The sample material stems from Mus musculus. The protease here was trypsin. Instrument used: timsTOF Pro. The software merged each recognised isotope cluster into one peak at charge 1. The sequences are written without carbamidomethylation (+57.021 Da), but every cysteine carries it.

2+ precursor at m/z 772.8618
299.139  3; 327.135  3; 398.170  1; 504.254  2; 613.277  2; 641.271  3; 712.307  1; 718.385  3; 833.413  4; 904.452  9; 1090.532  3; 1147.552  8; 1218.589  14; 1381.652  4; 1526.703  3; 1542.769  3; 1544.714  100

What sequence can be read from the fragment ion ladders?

The precursor ion (m/z 772.8618, charge 2+) has a neutral mass of 1543.709 Da.

The y ladder begins at 19.018 (water plus a proton) and is read from the C-terminus:
y ion 504.254: +485.236 = residues not identified by this step
y ion 718.385: +214.131 = a mass that would fit L/I + T
y ion 833.413: +115.028 = D
y ion 904.452: +71.039 = A
y ion 1090.532: +186.080 = W
y ion 1147.552: +57.020 = G
y ion 1218.589: +71.037 = A
y ion 1381.652: +163.063 = Y
Going from the last y ion to the whole peptide (MH+): 163.06 = Y

Reading the b ions from the N-terminus, with a proton (1.007) as the start:
b2 327.135: +326.128 = maybe Y + Y
b3 398.170: +71.035 = A
b5 641.271: +243.101 = a mass that would fit D + Q, or E + N, or G + W
b6 712.307: +71.036 = A

So far the sequence reads YYAGWAD<214.131><485.236>, with masses in place of the unread parts.

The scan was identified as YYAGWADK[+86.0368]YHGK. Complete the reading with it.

214.131 Da is K[+86.0368], whose residues add up to 214.132.
485.236 Da is YHGK, whose residues add up to 485.239.
Calculated mass 1543.710 Da; observed 1543.709 Da.

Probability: 0.90
Ion assignments:
ion	m/z
a2	299.139
b2	327.135
b3	398.170
y4	504.254
a5	613.277
b5	641.271
b6	712.307
y5	718.385
y6	833.413
y7	904.452
y8	1090.532
y9	1147.552
y10	1218.589
y11	1381.652
precursor	1544.714